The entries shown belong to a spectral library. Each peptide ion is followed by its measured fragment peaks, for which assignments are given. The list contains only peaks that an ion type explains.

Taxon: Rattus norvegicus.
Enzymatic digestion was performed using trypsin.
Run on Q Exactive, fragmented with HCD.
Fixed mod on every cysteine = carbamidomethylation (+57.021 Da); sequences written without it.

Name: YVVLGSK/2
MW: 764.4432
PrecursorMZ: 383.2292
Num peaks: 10
147.113 999 y1
234.145 191 y2
235.144 812 a2
258.145 71 internal-LGS
263.139 207 b2
270.182 103 internal-VLG
291.166 454 y3
404.252 265 y4
503.319 617 y5
602.386 196 y6
Reliability: almost certain

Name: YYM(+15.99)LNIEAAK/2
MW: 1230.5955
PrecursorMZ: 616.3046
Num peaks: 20
147.112 335 y1
200.139 132 y2-H2O
201.124 125 y2-NH3
218.151 182 y2
289.187 216 y3
299.139 999 a2
327.135 219 b2
357.179 106 internal-NIE
375.168 66 internal-M(+15.99)LN
410.170 104 b3-CH4SO
418.230 195 y4
428.215 100 internal-NIEA
474.170 166 b3
488.258 66 internal-M(+15.99)LNI
531.315 76 y5
645.356 261 y6
758.442 550 y7
841.483 299 y8-CH4SO
905.473 440 y8
1068.541 86 y9
Reliability: almost certain